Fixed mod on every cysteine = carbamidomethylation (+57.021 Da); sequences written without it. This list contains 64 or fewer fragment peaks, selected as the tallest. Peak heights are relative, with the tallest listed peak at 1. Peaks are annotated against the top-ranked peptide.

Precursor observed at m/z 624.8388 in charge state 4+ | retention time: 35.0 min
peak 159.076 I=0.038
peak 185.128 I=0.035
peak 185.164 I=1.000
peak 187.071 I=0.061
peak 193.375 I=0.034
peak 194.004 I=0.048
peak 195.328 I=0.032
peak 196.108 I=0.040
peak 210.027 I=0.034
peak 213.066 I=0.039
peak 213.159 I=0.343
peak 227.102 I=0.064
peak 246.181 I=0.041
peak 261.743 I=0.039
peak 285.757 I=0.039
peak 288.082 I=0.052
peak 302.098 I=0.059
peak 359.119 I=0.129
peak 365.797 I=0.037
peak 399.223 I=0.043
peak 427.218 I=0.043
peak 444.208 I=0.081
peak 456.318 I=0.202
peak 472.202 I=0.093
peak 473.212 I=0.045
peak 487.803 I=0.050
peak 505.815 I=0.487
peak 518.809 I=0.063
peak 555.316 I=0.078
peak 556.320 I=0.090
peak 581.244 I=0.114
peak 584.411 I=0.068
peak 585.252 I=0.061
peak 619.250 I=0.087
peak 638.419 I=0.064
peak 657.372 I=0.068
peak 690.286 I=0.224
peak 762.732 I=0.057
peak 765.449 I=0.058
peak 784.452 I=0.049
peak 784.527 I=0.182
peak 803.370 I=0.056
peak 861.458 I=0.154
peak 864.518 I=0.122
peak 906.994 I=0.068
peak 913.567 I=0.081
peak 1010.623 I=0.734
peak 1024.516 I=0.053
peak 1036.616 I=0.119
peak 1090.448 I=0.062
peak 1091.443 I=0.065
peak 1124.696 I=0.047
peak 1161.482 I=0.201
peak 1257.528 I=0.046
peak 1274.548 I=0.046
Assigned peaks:
y2 246.181
y4 456.318
y5 584.411
y7 784.527
y8 913.567
y9 1010.623
y9++ 505.815
y16++ 906.994
b2 213.159
b4 399.223
a2 185.164
AD-CO internal 159.076
IA internal 185.128
AD internal 187.071
PE internal 227.102
DDG internal 288.082
ADD internal 302.098
ADDG internal 359.119
LPES internal 427.218
PESIK internal 555.316
Best hit: VIADDGIAKNM(+15.99)NDLPESIKPIVK 90%
Modified residues: oxidation on M11
Formula: C109H186N28O36S
Calculated monoisotopic mass: 2495.3305 Da
Error: -1.8 ppm
Cleavages seen: 9 of 22
Organism: Flavobacterium johnsoniae
Residues the ladder does not order: V1-I2, A3-D4, D5-I7, A8-L14, S17-I18, P20-I21, V22-K23

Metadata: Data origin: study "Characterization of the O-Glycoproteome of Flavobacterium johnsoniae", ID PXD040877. The sample under study is from Flavobacterium johnsoniae UW101. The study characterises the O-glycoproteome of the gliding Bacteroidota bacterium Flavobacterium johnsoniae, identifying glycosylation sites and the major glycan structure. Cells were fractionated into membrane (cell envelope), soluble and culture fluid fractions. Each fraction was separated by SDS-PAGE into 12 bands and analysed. Conditions of this sample: strain: UW101; extract: SDS-PAGE gel bands, trypsin digest. Digestion enzyme: trypsin. Recorded on Orbitrap Fusion Lumos.